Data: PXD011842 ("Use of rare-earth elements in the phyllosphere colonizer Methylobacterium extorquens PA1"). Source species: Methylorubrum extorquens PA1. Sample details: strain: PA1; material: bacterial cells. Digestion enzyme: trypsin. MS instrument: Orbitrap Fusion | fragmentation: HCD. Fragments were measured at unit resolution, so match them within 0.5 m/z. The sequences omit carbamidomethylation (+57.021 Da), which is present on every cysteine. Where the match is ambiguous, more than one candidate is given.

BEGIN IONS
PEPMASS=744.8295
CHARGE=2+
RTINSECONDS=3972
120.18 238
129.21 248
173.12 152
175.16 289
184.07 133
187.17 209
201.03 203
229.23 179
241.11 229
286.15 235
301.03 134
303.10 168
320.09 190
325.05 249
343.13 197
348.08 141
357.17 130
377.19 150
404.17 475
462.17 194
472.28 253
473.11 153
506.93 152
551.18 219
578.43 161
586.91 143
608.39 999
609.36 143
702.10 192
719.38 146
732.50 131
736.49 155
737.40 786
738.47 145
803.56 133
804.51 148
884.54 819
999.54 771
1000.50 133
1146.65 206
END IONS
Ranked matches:
  GGGGGGFDFEGFTQR	high, 99%
Mods: none
Error: +1.0 ppm
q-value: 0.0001
Observed mass: 1487.644 Da
Fragment assignments: 175.16 = y1 | 303.10 = y2 | 404.17 = y3 | 551.18 = y4 | 608.39 = y5 | 737.40 = y6 | 884.54 = y7 | 999.54 = y8 | 1146.65 = y9 | 229.23 = b4 | 286.15 = b5 | 343.13 = b6 | 719.38 = y6-H2O | 325.05 = b6-H2O | 472.28 = b7-H2O | 201.03 = a4 | 120.18 = F immonium | 609.36 = y5 isotope | 738.47 = y6 isotope | 1000.50 = y8 isotope